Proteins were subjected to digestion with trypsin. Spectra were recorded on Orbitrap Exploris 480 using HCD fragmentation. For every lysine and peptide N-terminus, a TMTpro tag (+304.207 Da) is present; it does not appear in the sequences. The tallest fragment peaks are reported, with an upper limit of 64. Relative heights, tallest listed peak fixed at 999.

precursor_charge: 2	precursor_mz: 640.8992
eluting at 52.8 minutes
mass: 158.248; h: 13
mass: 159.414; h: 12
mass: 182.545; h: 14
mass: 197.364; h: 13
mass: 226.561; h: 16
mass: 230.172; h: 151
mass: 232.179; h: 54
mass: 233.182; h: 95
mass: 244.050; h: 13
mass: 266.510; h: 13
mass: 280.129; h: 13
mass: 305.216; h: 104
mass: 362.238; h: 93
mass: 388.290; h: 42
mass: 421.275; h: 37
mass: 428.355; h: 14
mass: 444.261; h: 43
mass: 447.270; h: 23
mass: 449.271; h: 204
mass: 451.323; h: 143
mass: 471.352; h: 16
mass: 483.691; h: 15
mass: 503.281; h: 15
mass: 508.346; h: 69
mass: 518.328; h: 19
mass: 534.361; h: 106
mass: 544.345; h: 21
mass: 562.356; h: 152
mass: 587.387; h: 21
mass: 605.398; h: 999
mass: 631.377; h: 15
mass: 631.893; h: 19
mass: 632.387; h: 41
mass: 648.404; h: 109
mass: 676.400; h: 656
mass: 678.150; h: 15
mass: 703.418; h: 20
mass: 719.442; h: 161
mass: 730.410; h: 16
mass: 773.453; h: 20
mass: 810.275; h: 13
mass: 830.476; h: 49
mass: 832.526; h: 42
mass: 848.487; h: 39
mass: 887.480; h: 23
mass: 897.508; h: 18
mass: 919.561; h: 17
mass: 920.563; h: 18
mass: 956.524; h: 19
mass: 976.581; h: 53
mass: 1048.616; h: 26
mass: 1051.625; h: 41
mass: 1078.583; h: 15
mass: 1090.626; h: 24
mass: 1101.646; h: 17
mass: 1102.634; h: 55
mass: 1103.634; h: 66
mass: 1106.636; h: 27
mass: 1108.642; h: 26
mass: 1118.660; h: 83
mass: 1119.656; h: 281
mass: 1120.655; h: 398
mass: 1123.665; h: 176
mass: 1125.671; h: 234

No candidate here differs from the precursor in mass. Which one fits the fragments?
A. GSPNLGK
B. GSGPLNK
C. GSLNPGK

Final answer: C, GSLNPGK.

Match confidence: secure
Fragment ions: cleaved tag at 305.216 | b(1) at 362.238 | a(2) at 421.275 | b(2) at 449.271 | y(1) at 451.323 | y(2) at 508.346 | a(3) at 534.361 | b(3)-H2O at 544.345 | b(3) at 562.356 | y(3)-H2O at 587.387 | y(3) at 605.398 | parent-H2O^2 at 631.893 | parent-NH3^2 at 632.387 | a(4) at 648.404 | b(4) at 676.400 | y(4) at 719.442 | b(5) at 773.453 | b(6) at 830.476 | y(5) at 832.526 | y(6) at 919.561 | y(6) iso1 at 920.563